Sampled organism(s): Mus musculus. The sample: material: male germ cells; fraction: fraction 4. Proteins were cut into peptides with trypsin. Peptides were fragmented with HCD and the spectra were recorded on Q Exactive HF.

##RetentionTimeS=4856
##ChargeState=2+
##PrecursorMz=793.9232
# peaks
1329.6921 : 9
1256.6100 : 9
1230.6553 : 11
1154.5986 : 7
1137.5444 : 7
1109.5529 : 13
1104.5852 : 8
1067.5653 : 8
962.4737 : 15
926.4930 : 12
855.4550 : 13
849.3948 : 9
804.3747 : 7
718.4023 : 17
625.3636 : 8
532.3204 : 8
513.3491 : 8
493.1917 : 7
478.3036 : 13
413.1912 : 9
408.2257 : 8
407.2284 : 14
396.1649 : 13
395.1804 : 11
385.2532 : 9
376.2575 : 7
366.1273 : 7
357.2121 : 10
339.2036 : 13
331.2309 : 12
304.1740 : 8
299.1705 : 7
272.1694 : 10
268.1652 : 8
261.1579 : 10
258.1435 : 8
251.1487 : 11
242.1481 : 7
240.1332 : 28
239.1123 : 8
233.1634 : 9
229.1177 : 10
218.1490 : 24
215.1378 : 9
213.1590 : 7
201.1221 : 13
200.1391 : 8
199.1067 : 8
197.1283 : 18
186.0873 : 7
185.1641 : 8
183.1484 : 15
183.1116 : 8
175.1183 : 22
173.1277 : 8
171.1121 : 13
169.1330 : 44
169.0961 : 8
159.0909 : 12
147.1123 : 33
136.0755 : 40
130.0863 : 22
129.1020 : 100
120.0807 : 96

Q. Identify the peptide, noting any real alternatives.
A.
* KEVYDDVLFFLAK	very high

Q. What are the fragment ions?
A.
120.0807: imm(F)
129.1020: y1-H2O
130.0863: y1-NH3
136.0755: imm(Y)
147.1123: y1
185.1641: int(VL-CO)
200.1391: y2-H2O
201.1221: y2-NH3
213.1590: int(VL)
218.1490: y2
229.1177: int(EV)
233.1634: int(LF-CO)
240.1332: b2-H2O
258.1435: b2
261.1579: int(LF)
331.2309: y3
339.2036: b3-H2O
357.2121: b3
408.2257: int(LFF)
478.3036: y4
493.1917: int(VYDD)
625.3636: y5
849.3948: b7
962.4737: b8
1067.5653: y9
1109.5529: b9
1230.6553: y10
1256.6100: b10
1329.6921: y11
Further peaks fit a co-eluting peptide: QFHLAPVMDDAEVAHWFLPR [z=3] - y1 175.1183, y2 272.1694, y3 385.2532, b3 413.1912, y4 532.3204, y5 718.4023, y6 855.4550, y7 926.4930, y9 1154.5986